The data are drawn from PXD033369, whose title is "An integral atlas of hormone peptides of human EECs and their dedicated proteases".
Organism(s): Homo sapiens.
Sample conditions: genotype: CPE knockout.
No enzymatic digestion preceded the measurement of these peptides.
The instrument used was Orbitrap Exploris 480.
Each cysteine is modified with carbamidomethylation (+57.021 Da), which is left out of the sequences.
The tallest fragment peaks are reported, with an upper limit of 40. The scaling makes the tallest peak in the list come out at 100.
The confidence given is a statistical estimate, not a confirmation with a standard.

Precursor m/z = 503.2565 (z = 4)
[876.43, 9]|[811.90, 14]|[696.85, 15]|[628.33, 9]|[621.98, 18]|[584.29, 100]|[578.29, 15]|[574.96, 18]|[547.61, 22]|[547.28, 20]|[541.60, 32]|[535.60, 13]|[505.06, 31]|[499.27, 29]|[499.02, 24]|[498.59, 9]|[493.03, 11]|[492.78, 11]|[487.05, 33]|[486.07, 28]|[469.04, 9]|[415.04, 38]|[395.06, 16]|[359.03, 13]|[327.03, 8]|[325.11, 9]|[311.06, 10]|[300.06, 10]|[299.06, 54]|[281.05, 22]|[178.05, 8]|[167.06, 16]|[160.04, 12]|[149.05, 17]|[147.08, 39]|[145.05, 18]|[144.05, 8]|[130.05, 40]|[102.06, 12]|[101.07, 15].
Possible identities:
#1 RTEELNREVAGHTEQLQ, probable, 90%
PTMs: none
Elemental formula: C82H136N28O31
Theoretical neutral mass: 2008.9926 Da
Precursor mass error: +2.1 ppm
Bond coverage: 6 of 16
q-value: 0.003
Protein match: Keratin, type I cytoskeletal 19 (KRT19, P08727)
Location: 274-290
Taxon: Homo sapiens
Precursor neutral mass: 2008.997 Da
Peak identities:
147.08 y1
628.33 b11++
696.85 b12++
498.59 b13+++
811.90 b14++
541.60 b14+++
584.29 b15+++
621.98 b16+++
130.05 y1-NH3
101.07 immonium Q
102.06 immonium E